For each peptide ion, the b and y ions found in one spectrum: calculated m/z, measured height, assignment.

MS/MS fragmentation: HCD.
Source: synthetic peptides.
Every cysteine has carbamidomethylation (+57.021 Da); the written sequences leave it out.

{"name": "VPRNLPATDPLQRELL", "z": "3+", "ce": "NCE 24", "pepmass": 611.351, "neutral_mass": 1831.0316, "msms": [[132.102, 18, "y(1)"], [197.128, 2, "b(2)"], [245.186, 7, "y(2)"], [290.682, 4, "b(5)^2"], [339.208, 11, "b(6)^2"], [374.727, 16, "b(7)^2"], [425.251, 13, "b(8)^2"], [434.766, 100, "y(7)^2"], [467.272, 2, "b(4)"], [482.764, 57, "b(9)^2"], [492.280, 12, "y(8)^2"], [530.330, 10, "y(4)"], [531.291, 7, "b(10)^2"], [542.803, 5, "y(9)^2"], [580.357, 30, "b(5)"], [587.833, 4, "b(11)^2"], [626.848, 5, "y(11)^2"], [651.862, 3, "b(12)^2"], [658.388, 25, "y(5)"], [729.912, 4, "b(13)^2"], [748.446, 20, "b(7)"], [771.472, 13, "y(6)"], [794.434, 40, "b(14)^2"], [818.462, 2, "y(14)^2"], [849.494, 12, "b(8)"], [850.976, 37, "b(15)^2"], [866.989, 6, "y(15)^2"], [868.525, 77, "y(7)"], [964.521, 54, "b(9)"], [983.552, 14, "y(8)"], [1084.600, 6, "y(9)"], [1155.637, 3, "y(10)"], [1174.658, 1, "b(11)"]]}

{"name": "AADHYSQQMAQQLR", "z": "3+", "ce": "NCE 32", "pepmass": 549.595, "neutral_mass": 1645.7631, "msms": [[143.081, 5, "b(2)"], [175.119, 17, "y(1)"], [198.087, 1, "b(4)^2"], [258.108, 1, "b(3)"], [272.664, 2, "y(4)^2"], [288.203, 9, "y(2)"], [308.182, 2, "y(5)^2"], [323.135, 2, "b(6)^2"], [373.703, 1, "y(6)^2"], [387.164, 20, "b(7)^2"], [395.167, 8, "b(4)"], [416.262, 23, "y(3)"], [451.194, 13, "b(8)^2"], [516.714, 3, "b(9)^2"], [544.320, 56, "y(4)"], [552.232, 1, "b(10)^2"], [558.231, 14, "b(5)"], [615.357, 100, "y(5)"], [645.263, 13, "b(6)"], [746.398, 44, "y(6)"], [773.321, 20, "b(7)"], [874.456, 10, "y(7)"], [901.380, 29, "b(8)"], [1032.420, 2, "b(9)"], [1089.547, 1, "y(9)"], [1103.458, 1, "b(10)"]]}

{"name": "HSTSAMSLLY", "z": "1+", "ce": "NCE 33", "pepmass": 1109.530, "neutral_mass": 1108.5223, "msms": [[225.098, 100, "b(2)"], [326.146, 18, "b(3)"], [413.178, 25, "b(4)"], [484.215, 96, "b(5)"], [615.255, 70, "b(6)"], [702.288, 68, "b(7)"], [815.372, 69, "b(8)"]]}

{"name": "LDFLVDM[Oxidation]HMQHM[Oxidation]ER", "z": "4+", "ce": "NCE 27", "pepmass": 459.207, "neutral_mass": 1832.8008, "msms": [[175.119, 5, "y(1)"], [229.118, 23, "b(2)"], [304.162, 2, "y(2)"], [376.187, 10, "b(3)"], [377.821, 5, "y(8)^3"], [449.186, 17, "y(10)^3"], [451.197, 5, "y(3)"], [486.881, 12, "y(11)^3"], [492.711, 11, "y(7)^2"], [535.904, 11, "y(12)^3"], [559.754, 5, "b(9)^2"], [566.228, 20, "y(8)^2"], [574.246, 2, "y(13)^3"], [588.339, 20, "b(5)"], [623.742, 48, "y(9)^2"], [673.276, 100, "y(10)^2"], [716.314, 4, "y(5)"], [729.818, 48, "y(11)^2"], [847.355, 7, "y(6)"]]}

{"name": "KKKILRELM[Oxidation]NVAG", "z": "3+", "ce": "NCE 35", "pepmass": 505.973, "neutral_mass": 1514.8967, "msms": [[129.102, 27, "b(2)^2"], [147.076, 22, "y(2)"], [246.145, 1, "y(3)"], [257.197, 6, "b(2)"], [384.284, 1, "b(6)^2"], [385.292, 2, "b(3)"], [448.806, 1, "b(7)^2"], [498.376, 1, "b(4)"], [505.348, 6, "b(8)^2"], [578.865, 33, "b(9)^2"], [611.460, 1, "b(5)"], [620.307, 1, "y(6)"], [635.887, 100, "b(10)^2"], [685.421, 20, "b(11)^2"], [720.940, 1, "b(12)^2"], [767.561, 1, "b(6)"], [1270.766, 1, "b(10)"]]}

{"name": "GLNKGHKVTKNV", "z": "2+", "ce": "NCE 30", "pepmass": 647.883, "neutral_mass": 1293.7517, "msms": [[171.113, 13, "b(2)"], [232.129, 30, "y(2)"], [285.156, 17, "b(3)"], [360.224, 24, "y(3)"], [461.272, 27, "y(4)"], [532.322, 100, "b(10)^2"], [562.830, 29, "y(10)^2"], [589.344, 50, "b(11)^2"], [607.331, 19, "b(6)"], [735.426, 24, "b(7)"], [834.494, 34, "b(8)"], [882.516, 54, "y(8)"], [935.542, 17, "b(9)"], [1010.611, 17, "y(9)"]]}

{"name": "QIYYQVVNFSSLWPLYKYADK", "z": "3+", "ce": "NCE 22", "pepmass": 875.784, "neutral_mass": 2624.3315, "msms": [[242.150, 45, "b(2)"], [405.213, 13, "b(3)"], [496.240, 7, "y(4)"], [499.271, 16, "y(8)^2"], [696.335, 9, "b(5)"], [795.404, 27, "b(6)"], [866.441, 49, "y(14)^2"], [915.975, 90, "y(15)^2"], [965.509, 62, "y(16)^2"], [997.535, 39, "y(8)"], [1029.538, 64, "y(17)^2"], [1111.070, 60, "y(18)^2"], [1183.615, 11, "y(9)"], [1192.602, 100, "y(19)^2"]]}

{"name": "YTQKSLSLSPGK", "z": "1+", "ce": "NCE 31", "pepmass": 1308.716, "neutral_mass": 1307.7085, "msms": [[301.187, 60, "y(3)"], [388.219, 22, "y(4)"], [393.177, 17, "b(3)"], [521.272, 12, "b(4)"], [588.335, 59, "y(6)"], [608.304, 35, "b(5)"], [701.419, 27, "y(7)"], [721.388, 41, "b(6)"], [788.451, 51, "y(8)"], [808.420, 42, "b(7)"], [916.546, 19, "y(9)"], [921.504, 47, "b(8)"], [1008.536, 100, "b(9)"], [1044.605, 9, "y(10)"]]}

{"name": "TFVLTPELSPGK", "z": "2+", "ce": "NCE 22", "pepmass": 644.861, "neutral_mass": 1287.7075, "msms": [[147.113, 1, "y(1)"], [204.134, 1, "y(2)"], [249.123, 94, "b(2)"], [301.187, 19, "y(3)"], [348.192, 74, "b(3)"], [364.203, 2, "y(7)^2"], [388.219, 10, "y(4)"], [414.727, 4, "y(8)^2"], [461.276, 25, "b(4)"], [471.269, 1, "y(9)^2"], [501.303, 3, "y(5)"], [520.803, 17, "y(10)^2"], [562.324, 28, "b(5)"], [594.337, 3, "y(11)^2"], [630.346, 1, "y(6)"], [659.376, 1, "b(6)"], [727.398, 100, "y(7)"], [788.419, 1, "b(7)"], [828.446, 71, "y(8)"], [901.503, 3, "b(8)"], [941.530, 72, "y(9)"], [988.535, 5, "b(9)"], [1040.599, 56, "y(10)"], [1142.609, 1, "b(11)"], [1187.667, 1, "y(11)"]]}